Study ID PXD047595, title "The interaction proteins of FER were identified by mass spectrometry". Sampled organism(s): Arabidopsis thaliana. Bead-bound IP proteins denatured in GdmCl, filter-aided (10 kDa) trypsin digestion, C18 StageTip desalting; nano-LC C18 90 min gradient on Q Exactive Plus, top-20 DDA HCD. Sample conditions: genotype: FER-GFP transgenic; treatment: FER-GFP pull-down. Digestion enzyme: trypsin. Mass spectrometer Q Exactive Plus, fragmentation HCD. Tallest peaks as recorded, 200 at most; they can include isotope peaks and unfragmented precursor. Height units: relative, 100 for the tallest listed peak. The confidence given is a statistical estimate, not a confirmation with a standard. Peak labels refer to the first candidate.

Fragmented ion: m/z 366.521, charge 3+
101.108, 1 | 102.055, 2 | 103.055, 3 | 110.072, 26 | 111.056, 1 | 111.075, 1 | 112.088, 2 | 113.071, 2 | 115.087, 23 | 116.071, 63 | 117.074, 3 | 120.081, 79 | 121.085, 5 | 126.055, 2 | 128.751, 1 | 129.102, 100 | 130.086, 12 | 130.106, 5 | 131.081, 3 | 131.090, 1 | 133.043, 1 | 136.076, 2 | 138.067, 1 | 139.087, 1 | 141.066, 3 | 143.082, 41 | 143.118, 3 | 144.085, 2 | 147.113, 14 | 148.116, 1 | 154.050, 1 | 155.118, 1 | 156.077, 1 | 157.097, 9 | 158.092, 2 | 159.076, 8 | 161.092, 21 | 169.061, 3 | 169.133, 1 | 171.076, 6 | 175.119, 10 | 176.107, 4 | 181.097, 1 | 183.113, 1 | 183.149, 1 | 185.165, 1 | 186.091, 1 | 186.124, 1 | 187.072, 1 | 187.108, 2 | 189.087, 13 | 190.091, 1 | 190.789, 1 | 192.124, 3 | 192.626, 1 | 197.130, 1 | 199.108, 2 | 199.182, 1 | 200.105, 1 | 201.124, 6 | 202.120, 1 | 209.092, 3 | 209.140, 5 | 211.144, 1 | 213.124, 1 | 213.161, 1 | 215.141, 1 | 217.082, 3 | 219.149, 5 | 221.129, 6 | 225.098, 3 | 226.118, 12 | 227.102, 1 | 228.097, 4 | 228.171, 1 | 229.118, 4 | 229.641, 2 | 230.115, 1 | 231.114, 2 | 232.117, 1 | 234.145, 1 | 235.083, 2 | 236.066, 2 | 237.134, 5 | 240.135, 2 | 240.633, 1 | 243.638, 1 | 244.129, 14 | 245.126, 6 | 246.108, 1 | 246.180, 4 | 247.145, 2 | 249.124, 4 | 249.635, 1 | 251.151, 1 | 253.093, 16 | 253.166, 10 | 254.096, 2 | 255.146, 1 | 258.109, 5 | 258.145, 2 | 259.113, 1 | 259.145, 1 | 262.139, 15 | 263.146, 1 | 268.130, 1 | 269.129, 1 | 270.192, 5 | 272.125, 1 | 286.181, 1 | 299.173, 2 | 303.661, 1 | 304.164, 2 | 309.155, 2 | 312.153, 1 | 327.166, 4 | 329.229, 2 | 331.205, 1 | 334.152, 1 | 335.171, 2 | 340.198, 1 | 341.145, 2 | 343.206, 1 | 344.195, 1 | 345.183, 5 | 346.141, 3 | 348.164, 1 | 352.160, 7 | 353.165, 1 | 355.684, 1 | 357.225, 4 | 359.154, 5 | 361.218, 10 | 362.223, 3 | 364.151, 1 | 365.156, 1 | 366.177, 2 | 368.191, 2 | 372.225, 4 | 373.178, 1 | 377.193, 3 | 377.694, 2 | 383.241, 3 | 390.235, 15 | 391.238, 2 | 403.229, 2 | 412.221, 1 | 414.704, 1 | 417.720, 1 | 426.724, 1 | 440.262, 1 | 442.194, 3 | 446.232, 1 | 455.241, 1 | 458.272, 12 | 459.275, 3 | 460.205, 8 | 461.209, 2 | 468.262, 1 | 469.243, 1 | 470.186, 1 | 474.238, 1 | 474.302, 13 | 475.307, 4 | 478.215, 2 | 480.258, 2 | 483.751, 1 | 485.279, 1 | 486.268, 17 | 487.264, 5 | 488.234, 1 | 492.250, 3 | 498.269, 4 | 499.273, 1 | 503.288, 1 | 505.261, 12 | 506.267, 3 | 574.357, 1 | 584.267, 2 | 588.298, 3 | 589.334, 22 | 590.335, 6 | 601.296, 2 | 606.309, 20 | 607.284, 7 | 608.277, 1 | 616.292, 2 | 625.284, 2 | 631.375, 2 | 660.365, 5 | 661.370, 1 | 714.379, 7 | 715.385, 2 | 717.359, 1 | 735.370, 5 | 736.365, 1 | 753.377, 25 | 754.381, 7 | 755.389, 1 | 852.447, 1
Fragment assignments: 147.11 = y1 +K; 262.14 = y2 +D; 390.24 = y3 +K; 505.26 = y4 +D; 606.31 = y5 +T; 303.66 = y5²⁺; 753.38 = y6 +F; 377.19 = y6²⁺; 852.45 = y7 +V; 426.72 = y7²⁺; 455.24 = y8²⁺ +G; 189.09 = b2 +ST; 246.11 = b3 +G; 492.25 = b5 +VF; 129.10 = y1-H2O; 130.09 = y1-NH3; 244.13 = y2-H2O; 372.23 = y3-H2O; 187.11 = y3-NH3²⁺; 488.23 = y4-NH3; 588.30 = y5-H2O; 735.37 = y6-H2O; 368.19 = y6-H2O²⁺; 417.72 = y7-H2O²⁺; 446.23 = y8-H2O²⁺; 171.08 = b2-H2O; 228.10 = b3-H2O; 327.17 = b4-H2O; 474.24 = b5-H2O; 161.09 = a2; 240.14 = int TGV-H2O; 258.15 = int TGV; 304.16 = int GVF; 346.14 = int FTD-H2O; 359.15 = int DKD; 364.15 = int FTD; 460.21 = int TDKD; 101.11 = imm(K); 120.08 = imm(F); 121.09 = imm(F) iso1; 130.11 = y1-H2O iso1; 131.09 = y1-NH3 iso1; 148.12 = y1 iso1; 190.09 = b2 iso1; 377.69 = y6²⁺ iso1; 391.24 = y3 iso1; 461.21 = int TDKD iso1; 506.27 = y4 iso1; 754.38 = y6 iso1; 755.39 = y6 iso2
Best match: STGVFTDKDK
Confidence in the match: very strong, 99%
Chemical formula: C47H76N12O18; Calculated monoisotopic mass: 1096.5401 Da; Explained intensity: 43%; Cleavages seen: 8 of 9; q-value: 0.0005; Observed mass: 1096.541 Da; Order not fixed by the main ion series: S1-T2